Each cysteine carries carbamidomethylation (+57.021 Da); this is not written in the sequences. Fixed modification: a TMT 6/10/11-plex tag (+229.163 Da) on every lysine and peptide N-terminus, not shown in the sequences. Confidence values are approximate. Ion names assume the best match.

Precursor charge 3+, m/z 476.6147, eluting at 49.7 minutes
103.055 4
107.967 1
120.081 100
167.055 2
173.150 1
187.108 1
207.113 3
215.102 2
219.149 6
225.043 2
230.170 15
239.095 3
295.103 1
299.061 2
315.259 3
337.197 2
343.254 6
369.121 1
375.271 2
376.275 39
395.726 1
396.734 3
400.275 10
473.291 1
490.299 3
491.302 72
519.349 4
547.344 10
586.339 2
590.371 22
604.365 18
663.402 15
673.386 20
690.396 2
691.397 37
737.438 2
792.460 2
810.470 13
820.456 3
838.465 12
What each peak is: 376.275 (y1 +K), 491.302 (y2 +D), 590.371 (y3 +V), 737.438 (y4 +F), 343.254 (b1 +L), 400.275 (b2 +G), 547.344 (b3 +F), 604.365 (b4 +G), 691.397 (b5 +S), 838.465 (b6 +F), 473.291 (y2-H2O), 673.386 (b5-H2O), 820.456 (b6-H2O), 315.259 (a1), 519.349 (a3), 663.402 (a5), 810.470 (a6), 187.108 (internal VD-CO), 215.102 (internal VD), 120.081 (F immonium), 230.170 (tag ion)
Matches: {"LGFGSFVDK": 0.85, "IGFGSFVDK": 0.15}
Mass alone cannot separate the I and L versions.
Chemical formula: C62[13C]8H108N12[15N]2O17 | Calculated monoisotopic mass: 1426.8226 Da | Precursor mass error: -0.2 ppm | Share of listed intensity explained: 90% | Bond coverage: 8 of 8 | Observed mass: 1426.822 Da | Order not fixed by the main ion series: none

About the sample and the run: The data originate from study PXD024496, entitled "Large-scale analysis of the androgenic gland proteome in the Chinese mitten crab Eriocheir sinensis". Biological source: Eriocheir sinensis. Proteome profiling of the androgenic gland of the Chinese mitten crab, part of a genome project that combined multiple omics to study sexual development. Androgenic gland samples from three crabs were analysed with no experimental groups. Sample conditions: material: androgenic gland. Protease: trypsin. Mass spectrometer: Q Exactive HF. Fragmentation method: HCD.